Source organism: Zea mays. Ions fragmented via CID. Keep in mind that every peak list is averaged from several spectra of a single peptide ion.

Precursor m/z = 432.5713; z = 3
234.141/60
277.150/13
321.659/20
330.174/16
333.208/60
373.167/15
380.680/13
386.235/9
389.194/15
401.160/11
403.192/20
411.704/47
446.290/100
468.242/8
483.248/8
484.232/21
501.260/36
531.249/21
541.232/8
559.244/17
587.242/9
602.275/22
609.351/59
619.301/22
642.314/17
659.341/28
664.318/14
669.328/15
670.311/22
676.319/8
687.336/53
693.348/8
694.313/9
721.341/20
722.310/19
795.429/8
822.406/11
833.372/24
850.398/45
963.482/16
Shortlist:
* KKEDWYLVSK - confident
Modifications: none; Chemical formula: C61H94N14O17; Bonds covered: 6 of 9; Stretches of unproven order: K1-E3, S9-K10
Matched peaks:
234.14 y_2
277.15 int(YL)
333.21 y_3
373.17 int(KED)
386.24 b_3
446.29 y_4
483.25 b_4-H2O
484.23 b_4-NH3
501.26 b_4
559.24 int(KEDW)
609.35 y_5
659.34 a_5
669.33 b_5-H2O
670.31 b_5-NH3
687.34 b_5
795.43 y_6
822.41 a_6
833.37 b_6-NH3
850.40 b_6
963.48 b_7